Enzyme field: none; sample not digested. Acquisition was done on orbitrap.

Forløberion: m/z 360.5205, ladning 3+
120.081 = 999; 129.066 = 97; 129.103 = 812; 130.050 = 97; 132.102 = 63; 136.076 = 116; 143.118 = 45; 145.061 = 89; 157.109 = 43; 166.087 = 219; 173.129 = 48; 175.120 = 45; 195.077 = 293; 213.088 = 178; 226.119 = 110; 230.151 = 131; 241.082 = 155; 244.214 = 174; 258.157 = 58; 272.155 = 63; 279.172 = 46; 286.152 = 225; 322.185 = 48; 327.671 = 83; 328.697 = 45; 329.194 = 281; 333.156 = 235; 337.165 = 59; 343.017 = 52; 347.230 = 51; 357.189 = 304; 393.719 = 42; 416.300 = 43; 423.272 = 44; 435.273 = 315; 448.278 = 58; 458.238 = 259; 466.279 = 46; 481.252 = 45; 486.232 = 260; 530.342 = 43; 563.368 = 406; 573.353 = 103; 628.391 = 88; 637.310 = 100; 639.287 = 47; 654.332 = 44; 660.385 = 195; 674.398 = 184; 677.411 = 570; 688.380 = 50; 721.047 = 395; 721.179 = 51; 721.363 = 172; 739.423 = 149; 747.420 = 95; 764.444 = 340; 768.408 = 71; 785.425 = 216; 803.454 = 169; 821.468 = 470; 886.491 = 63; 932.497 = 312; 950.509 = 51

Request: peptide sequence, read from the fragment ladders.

At charge 3+, a precursor m/z of 360.5205 gives a neutral mass of 1078.540 Da.

y series | from C-terminus | start H2O + H+ (19.018):
y1 166.087: +147.069 = F
y2 279.172: +113.085 = L/I
y3 435.273: +156.101 = R
y4 563.368: +128.095 = K
y5 677.411: +114.043 = N
y6 764.444: +87.033 = S
y7 821.468: +57.024 = G
y8 950.509: +129.041 = E
Delta mass, final y ion to intact peptide (MH+): 129.04 = E

EEGSNKRLF, calculated mass 1078.541 Da, is the peptide that was matched. The steps do not tell L from I, so the letters chosen there are not shown by the ladders.

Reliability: 0.99
Assigned peaks: 120.081 = imm(F), 145.061 = internal-GS, 166.087 = y1, 241.082 = b2-H2O, 279.172 = y2, 435.273 = y3, 563.368 = y4, 660.385 = y5-NH3, 677.411 = y5, 747.420 = y6-NH3, 764.444 = y6, 803.454 = y7-H2O, 821.468 = y7, 932.497 = y8-H2O, 950.509 = y8